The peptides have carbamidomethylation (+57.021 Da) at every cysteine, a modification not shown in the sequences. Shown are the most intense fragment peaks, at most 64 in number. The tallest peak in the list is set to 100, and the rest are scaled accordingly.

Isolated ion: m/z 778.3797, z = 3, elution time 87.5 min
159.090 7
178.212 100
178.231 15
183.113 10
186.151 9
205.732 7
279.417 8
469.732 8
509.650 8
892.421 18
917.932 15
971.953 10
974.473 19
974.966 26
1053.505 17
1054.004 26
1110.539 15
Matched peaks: 469.732 = y7 2+ | 917.932 = y14 2+ | 974.473 = y15 2+ | 1053.505 = y17 2+ | 1054.004 = y17 2+ isotope | 1110.539 = y18 2+
ID: LNSAIIYDRDFSYNYFGFK
How sure: good, 90%
Other candidates: none found
Elemental formula: C111H153N25O31 | Precursor error: +0.4 ppm | Intensity explained: 32% | Bonds covered: 5 of 18 | From protein: Ribonucleoside-diphosphate reductase large subunit (RRM1, P23921) | Stretches of unproven order: S3-A4, I6-S12, Y13-K19

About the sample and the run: The specimen is from Homo sapiens. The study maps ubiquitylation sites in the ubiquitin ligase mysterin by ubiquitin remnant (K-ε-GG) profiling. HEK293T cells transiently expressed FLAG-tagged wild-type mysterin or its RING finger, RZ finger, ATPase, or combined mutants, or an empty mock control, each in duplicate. The sample: strain: HEK293T; material: cells; genotype: mysterin RING finger and ATPase mutant (H4014N/K2426A/K2775A) overexpression; extract: K-ε-GG ubiquitin remnant peptide enrichment. Proteolysis: trypsin. Recorded with HCD fragmentation (instrument: Orbitrap Fusion Lumos).